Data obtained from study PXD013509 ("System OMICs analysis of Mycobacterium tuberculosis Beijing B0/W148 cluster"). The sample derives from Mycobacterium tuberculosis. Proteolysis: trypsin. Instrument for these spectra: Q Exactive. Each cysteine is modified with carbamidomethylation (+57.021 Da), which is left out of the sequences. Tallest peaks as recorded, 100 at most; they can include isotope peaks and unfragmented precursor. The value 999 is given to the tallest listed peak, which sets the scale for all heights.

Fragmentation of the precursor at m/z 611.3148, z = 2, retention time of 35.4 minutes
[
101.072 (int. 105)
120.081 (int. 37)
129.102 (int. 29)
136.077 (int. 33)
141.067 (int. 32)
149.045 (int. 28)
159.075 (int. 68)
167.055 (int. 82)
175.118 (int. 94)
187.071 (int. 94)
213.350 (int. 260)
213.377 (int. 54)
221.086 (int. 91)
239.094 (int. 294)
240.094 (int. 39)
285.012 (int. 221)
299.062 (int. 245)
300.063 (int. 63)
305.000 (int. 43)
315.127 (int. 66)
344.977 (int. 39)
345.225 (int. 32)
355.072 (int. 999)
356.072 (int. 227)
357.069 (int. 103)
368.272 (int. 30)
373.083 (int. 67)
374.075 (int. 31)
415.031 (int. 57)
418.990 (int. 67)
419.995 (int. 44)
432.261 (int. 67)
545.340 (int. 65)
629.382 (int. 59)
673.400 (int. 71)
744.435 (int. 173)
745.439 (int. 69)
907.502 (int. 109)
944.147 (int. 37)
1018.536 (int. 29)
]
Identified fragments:
175.118 y1 +R
345.225 y3 +GL
432.261 y4 +S
545.340 y5 +L
673.400 y6 +Q
744.435 y7 +A
907.502 y8 +Y
187.071 b2 +AD
315.127 b3 +Q
1018.536 y9-17
159.075 a2
101.072 imm(Q)
136.077 imm(Y)
745.439 y7+i
Match: ADQYAQLSGLR
Reliability: 99%
Alternatives: none close
Formula: C52H84N16O18 | Error: +0.1 ppm | Explained intensity: 25% | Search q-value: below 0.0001